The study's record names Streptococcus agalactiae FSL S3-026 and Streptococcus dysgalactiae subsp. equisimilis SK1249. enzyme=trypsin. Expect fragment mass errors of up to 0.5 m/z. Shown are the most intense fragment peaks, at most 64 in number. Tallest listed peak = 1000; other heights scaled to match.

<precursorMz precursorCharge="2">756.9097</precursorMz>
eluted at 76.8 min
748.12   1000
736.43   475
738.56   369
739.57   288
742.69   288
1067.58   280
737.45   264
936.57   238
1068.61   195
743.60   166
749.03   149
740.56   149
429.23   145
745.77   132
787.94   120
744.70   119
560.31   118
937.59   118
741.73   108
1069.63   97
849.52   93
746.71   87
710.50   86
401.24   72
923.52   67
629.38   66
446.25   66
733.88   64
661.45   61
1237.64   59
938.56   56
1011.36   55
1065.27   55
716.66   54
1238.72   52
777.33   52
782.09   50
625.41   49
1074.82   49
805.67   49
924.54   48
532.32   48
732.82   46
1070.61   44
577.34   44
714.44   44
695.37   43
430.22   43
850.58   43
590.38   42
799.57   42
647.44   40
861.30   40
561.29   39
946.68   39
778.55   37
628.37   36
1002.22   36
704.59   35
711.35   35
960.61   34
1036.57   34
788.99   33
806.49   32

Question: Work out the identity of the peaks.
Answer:
736.43 y6
849.52 y7 +I
936.57 y8 +S
1067.58 y9 +M
1237.64 y11 +GI
446.25 b4
577.34 b5 +M
777.33 b7 +SI
429.23 b4-NH3
560.31 b5-NH3
647.44 b6-NH3
748.12 precursor-H2O++
430.22 b4-NH3 M+1
561.29 b5-NH3 M+1
737.45 y6 M+1
850.58 y7 M+1
937.59 y8 M+1
1068.61 y9 M+1
1238.72 y11 M+1

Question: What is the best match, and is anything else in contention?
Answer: QFGIMSIPTLMFK
Assignment confidence: 90%